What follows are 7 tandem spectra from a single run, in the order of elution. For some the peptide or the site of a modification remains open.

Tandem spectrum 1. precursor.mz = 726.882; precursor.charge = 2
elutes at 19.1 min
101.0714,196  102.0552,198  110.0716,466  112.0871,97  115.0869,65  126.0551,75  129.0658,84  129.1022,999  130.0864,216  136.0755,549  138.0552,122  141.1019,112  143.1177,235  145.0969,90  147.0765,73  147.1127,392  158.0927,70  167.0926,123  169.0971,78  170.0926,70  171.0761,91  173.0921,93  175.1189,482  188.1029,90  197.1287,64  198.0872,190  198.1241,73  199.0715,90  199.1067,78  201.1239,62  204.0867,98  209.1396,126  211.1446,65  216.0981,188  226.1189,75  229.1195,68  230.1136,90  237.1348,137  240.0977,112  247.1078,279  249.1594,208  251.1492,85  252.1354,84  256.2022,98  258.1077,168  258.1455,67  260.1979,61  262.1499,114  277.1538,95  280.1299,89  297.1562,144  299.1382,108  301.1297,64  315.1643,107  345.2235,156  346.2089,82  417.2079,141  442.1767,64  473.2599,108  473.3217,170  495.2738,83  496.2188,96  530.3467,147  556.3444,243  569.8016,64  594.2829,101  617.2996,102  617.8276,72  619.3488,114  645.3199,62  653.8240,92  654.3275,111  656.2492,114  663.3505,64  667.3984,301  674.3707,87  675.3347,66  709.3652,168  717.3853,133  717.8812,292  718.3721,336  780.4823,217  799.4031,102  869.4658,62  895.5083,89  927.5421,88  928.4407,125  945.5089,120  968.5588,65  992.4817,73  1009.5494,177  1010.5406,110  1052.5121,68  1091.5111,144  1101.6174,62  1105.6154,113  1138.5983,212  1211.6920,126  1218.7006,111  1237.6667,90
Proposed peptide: QSVENDIH(+57.02)GLRK
ID confidence: 70%
Alternatives: none in contention
Precursor neutral mass: 1451.749 Da
Peak annotations: 147.11 -> y1, 473.32 -> y4, 667.40 -> y5, 780.48 -> y6, 895.51 -> y7, 1009.55 -> y8, 1138.60 -> y9, 569.80 -> y9^2+, 1237.67 -> y10, 216.10 -> b2, 315.16 -> b3, 653.82 -> b11^2+, 129.10 -> y1-H2O, 130.09 -> y1-NH3, 654.33 -> y11-NH3^2+, 198.09 -> b2-H2O, 199.07 -> b2-NH3, 297.16 -> b3-H2O, 656.25 -> b6-NH3, 645.32 -> b11-NH3^2+, 101.07 -> a1, 188.10 -> a2, 717.88 -> prec-H2O^2+, 718.37 -> prec-NH3^2+, 102.06 -> immonium E, 110.07 -> immonium H, 112.09 -> immonium R-NH3

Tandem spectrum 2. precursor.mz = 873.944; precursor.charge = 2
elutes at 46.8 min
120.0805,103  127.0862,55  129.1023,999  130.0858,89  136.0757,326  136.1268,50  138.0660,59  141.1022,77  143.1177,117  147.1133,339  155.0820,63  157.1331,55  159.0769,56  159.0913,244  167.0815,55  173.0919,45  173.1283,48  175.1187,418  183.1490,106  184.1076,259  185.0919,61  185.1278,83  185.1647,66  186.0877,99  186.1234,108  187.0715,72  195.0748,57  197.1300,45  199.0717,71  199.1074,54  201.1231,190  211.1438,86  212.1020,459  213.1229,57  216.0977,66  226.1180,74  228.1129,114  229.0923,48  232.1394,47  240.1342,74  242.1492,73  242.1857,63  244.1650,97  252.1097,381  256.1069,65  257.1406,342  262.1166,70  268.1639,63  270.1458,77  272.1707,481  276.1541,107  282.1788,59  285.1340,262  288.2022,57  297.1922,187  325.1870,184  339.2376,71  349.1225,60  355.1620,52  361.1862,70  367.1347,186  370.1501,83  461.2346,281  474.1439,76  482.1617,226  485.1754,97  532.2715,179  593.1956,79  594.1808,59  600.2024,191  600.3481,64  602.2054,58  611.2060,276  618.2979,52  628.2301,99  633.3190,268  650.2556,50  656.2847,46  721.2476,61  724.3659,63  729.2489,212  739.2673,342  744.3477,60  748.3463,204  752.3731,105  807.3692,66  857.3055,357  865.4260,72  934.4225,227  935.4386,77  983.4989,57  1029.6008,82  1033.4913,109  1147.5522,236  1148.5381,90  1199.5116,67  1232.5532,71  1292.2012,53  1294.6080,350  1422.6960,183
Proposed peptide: (+57.02)-GPIKFNVWDTAGQEK
ID confidence: 70%
Alternatives: none in contention
Precursor neutral mass: 1745.873 Da
Peak annotations: 147.11 -> y1, 276.15 -> y2, 461.23 -> y4, 532.27 -> y5, 633.32 -> y6, 748.35 -> y7, 934.42 -> y8, 1033.49 -> y9, 1294.61 -> y11, 1422.70 -> y12, 212.10 -> b2, 325.19 -> b3, 600.35 -> b5, 129.10 -> y1-H2O, 130.09 -> y1-NH3, 184.11 -> a2, 297.19 -> a3, 865.43 -> prec-NH3^2+, 339.24 -> internal-PIK, 361.19 -> internal-FNV, 120.08 -> immonium F, 159.09 -> immonium W

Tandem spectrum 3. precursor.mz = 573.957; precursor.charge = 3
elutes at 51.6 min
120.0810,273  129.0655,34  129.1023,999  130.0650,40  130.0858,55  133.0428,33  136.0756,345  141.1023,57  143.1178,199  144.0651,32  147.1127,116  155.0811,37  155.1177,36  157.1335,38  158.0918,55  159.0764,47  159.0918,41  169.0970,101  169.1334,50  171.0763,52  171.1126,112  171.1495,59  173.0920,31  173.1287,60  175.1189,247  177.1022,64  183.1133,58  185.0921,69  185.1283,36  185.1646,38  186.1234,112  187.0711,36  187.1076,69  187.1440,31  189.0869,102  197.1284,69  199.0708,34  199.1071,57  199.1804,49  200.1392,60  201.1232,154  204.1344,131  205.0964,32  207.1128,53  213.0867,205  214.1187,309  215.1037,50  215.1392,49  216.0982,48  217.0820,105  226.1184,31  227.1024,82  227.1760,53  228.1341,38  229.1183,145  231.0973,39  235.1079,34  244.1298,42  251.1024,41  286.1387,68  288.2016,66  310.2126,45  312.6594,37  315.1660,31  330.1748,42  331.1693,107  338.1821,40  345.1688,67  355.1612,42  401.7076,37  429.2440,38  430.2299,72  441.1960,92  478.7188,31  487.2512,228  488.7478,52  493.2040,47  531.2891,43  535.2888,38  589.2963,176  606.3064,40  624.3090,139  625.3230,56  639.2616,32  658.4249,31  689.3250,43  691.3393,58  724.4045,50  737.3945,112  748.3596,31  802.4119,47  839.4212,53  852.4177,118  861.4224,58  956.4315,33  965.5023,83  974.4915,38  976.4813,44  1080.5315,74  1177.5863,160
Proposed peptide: (+57.02)-VGIDTPDIDIHGPEGK
ID confidence: 70%
Alternatives: none in contention
Precursor neutral mass: 1718.849 Da
Peak annotations: 147.11 -> y1, 204.13 -> y2, 430.23 -> y4, 487.25 -> y5, 244.13 -> y5^2+, 624.31 -> y6, 312.66 -> y6^2+, 737.39 -> y7, 852.42 -> y8, 965.50 -> y9, 1080.53 -> y10, 1177.59 -> y11, 589.30 -> y11^2+, 214.12 -> b2, 130.09 -> y1-NH3, 187.11 -> y2-NH3, 315.17 -> y3-H2O, 129.10 -> a1, 186.12 -> a2, 286.14 -> internal-GID, 441.20 -> internal-PDID, 691.34 -> internal-PDIDIH

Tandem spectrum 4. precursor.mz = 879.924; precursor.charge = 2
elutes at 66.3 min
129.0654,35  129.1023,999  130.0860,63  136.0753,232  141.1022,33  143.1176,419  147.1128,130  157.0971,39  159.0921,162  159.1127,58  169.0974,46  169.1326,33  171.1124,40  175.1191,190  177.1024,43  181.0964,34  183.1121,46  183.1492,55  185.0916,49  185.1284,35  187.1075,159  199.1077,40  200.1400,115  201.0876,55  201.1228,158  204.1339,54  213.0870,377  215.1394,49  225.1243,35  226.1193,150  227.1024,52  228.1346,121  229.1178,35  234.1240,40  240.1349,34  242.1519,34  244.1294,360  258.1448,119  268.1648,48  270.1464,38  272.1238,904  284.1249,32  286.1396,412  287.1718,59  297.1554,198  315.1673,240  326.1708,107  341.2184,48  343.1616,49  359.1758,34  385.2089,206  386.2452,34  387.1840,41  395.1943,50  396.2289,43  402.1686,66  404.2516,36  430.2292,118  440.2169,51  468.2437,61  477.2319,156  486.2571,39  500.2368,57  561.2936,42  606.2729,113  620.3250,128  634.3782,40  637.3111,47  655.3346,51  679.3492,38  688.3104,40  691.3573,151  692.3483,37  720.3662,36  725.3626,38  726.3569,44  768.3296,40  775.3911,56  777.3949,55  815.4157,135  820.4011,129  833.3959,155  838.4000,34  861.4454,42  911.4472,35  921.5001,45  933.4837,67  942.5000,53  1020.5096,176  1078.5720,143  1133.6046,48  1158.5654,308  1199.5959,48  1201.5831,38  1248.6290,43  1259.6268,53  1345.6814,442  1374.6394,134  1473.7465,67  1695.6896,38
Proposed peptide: (+57.02)-VDIDTPDINIEGSEGK
ID confidence: 90%
Alternatives: none in contention
Molecular formula: C73H119N19O31
Share of listed intensity explained: 39%
Bonds covered: 10 of 15
Protein: Neuroblast differentiation-associated protein AHNAK (AHNAK, Q09666)
Precursor neutral mass: 1757.833 Da
Peak annotations: 147.11 -> y1, 204.13 -> y2, 477.23 -> y5, 606.27 -> y6, 833.40 -> y8, 1158.57 -> y11, 1374.64 -> y13, 157.10 -> b1, 272.12 -> b2, 385.21 -> b3, 500.24 -> b4, 130.09 -> y1-NH3, 187.11 -> y2-NH3, 315.17 -> y3-H2O, 129.10 -> a1, 244.13 -> a2, 326.17 -> internal-PDI, 341.22 -> internal-INI, 343.16 -> internal-DIN, 440.22 -> internal-PDIN

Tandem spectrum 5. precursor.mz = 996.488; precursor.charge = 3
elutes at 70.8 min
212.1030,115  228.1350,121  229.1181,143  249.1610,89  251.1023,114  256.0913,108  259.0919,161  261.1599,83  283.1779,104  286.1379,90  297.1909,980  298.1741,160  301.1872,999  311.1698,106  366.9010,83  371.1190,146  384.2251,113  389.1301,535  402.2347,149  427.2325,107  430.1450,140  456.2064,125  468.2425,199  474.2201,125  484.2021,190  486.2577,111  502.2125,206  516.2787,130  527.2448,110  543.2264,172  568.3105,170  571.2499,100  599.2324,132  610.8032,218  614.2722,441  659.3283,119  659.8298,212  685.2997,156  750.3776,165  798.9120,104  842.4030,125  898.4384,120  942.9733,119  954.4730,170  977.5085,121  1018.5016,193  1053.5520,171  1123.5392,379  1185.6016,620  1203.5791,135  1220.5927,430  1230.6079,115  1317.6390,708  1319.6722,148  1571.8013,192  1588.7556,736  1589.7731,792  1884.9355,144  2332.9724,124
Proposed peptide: GPGRPRTDGENVFTGQSKIYSYMSPNK with an M+1 precursor
ID confidence: 40%
Alternatives: none in contention
Precursor neutral mass: 2986.442 Da (M+1 peak)
Peak annotations: 261.16 -> y2, 1230.61 -> y10, 1317.64 -> y11, 659.33 -> y11^2+, 212.10 -> b3, 1884.94 -> b18, 942.97 -> b18^2+, 427.23 -> y4-H2O, 659.83 -> y11^2+ 13C

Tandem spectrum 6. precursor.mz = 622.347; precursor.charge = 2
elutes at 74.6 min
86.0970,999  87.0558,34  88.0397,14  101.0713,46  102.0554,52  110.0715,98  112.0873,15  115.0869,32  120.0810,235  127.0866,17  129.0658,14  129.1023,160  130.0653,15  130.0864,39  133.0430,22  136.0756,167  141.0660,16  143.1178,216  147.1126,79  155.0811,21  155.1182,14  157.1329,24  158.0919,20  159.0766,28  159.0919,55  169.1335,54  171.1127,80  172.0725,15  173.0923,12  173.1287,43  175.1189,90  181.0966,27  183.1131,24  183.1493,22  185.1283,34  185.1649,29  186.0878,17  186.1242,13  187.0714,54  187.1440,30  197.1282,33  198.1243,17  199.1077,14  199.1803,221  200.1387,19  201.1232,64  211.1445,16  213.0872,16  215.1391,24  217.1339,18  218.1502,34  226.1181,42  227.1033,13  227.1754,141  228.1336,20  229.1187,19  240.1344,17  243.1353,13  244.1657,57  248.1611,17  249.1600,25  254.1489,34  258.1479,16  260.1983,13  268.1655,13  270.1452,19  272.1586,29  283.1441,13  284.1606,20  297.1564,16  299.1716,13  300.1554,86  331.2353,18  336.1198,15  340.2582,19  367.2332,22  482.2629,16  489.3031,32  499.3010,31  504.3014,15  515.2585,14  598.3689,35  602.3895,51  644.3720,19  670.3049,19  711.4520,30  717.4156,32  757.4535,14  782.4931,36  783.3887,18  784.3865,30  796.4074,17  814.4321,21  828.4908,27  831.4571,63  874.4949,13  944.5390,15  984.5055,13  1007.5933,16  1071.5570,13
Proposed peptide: ADLINN(+0.98)LGTIAK
ID confidence: 95%
Alternatives: none in contention
Molecular formula: C54H94N14O19
Share of listed intensity explained: 39%
Bonds covered: 9 of 11
Precursor neutral mass: 1242.679 Da
Peak annotations: 147.11 -> y1, 218.15 -> y2, 331.24 -> y3, 489.30 -> y5, 602.39 -> y6, 717.42 -> y7, 831.46 -> y8, 944.54 -> y9, 187.07 -> b2, 300.16 -> b3, 129.10 -> y1-H2O, 130.09 -> y1-NH3, 200.14 -> y2-H2O, 201.12 -> y2-NH3, 814.43 -> y8-NH3, 159.08 -> a2, 272.16 -> a3, 86.10 -> immonium L/I, 87.06 -> immonium N, 88.04 -> immonium D

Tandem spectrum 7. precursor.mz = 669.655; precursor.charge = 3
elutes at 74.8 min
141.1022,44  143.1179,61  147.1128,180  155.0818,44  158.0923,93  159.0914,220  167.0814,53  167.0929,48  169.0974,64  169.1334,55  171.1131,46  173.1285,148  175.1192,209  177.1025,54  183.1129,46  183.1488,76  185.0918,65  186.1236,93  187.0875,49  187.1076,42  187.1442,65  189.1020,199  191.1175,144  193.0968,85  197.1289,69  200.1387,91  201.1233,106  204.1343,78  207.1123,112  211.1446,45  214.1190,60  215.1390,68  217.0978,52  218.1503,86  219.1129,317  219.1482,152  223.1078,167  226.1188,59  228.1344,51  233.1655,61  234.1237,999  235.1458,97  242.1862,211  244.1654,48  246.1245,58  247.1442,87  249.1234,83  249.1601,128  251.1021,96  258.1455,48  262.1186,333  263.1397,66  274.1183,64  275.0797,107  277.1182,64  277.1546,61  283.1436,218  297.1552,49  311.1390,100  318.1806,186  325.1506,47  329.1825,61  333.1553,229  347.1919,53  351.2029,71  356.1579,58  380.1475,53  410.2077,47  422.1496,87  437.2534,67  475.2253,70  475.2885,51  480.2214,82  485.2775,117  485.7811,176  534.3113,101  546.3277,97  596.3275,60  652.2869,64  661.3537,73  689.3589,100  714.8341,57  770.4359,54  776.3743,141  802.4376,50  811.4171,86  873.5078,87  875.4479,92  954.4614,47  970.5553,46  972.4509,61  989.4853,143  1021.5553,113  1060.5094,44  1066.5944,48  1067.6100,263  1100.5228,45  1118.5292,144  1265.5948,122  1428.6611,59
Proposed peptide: (+57.02)-GFAFVYFENVDDAKEAK
ID confidence: 70%
Alternatives: none in contention
Precursor neutral mass: 2005.943 Da
Peak annotations: 147.11 -> y1, 218.15 -> y2, 347.19 -> y3, 475.29 -> y4, 546.33 -> y5, 661.35 -> y6, 776.37 -> y7, 875.45 -> y8, 989.49 -> y9, 1118.53 -> y10, 1265.59 -> y11, 1428.66 -> y12, 714.83 -> y12^2+, 262.12 -> b2, 333.16 -> b3, 480.22 -> b4, 200.14 -> y2-H2O, 201.12 -> y2-NH3, 329.18 -> y3-H2O, 972.45 -> y9-NH3, 1100.52 -> y10-H2O, 234.12 -> a2, 318.18 -> internal-AFV, 410.21 -> internal-FVY

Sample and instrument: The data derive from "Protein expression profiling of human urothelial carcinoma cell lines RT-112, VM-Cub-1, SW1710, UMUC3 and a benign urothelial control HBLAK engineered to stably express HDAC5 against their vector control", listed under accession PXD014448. Source organism: Homo sapiens. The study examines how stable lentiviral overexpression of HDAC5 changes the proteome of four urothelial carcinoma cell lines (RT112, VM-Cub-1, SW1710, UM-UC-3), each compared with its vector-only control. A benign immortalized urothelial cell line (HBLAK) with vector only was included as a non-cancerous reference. Sample conditions: strain: VM-CUB-1; material: cultured cells; genotype: empty vector control; health: urothelial carcinoma; medium: DMEM GlutaMAX with 10% fetal calf serum. Protein cleavage by trypsin. Recorded with HCD fragmentation (instrument: Q Exactive).